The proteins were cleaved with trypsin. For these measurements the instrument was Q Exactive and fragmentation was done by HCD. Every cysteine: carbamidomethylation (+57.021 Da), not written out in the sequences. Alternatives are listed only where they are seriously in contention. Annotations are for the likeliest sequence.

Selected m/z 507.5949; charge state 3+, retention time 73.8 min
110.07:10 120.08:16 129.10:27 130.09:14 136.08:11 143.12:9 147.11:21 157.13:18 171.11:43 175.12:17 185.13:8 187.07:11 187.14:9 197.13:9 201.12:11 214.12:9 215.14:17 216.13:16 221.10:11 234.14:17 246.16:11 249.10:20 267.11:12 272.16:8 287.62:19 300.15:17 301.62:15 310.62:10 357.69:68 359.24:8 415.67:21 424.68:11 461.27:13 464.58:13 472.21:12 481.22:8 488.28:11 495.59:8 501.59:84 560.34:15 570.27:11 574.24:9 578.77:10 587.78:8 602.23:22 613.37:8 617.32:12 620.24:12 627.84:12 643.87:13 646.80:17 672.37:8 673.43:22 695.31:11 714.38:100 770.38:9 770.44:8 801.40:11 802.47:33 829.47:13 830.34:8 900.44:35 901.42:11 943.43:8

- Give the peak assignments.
  501.59 prec-H2O+++; 802.47 y7+; 129.10 y1-H2O+; 673.43 y6+; 602.23 b5-H2O+; 415.67 b7-H2O++; 147.11 y1+; 249.10 b2-H2O+; 234.14 y2+; 216.13 y2-H2O+; 301.62 b5-H2O++; 560.34 y5+; 130.09 y1-NH3+; 464.58 y12+++; 461.27 y4+; 620.24 b5+; 267.11 b2+; 627.84 y11++; 472.21 b8-H2O++; 424.68 b7++; 201.12 LS internal; 578.77 b10-H2O++; 310.62 b5++; 110.07 imm(H); 214.12 VN internal; 272.16 y5-NH3++; 830.34 b7-H2O+; 481.22 b8++; 943.43 b8-H2O+; 587.78 b10++

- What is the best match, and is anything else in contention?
  EHESHVEIVNLSK
Confidence in the match: 99%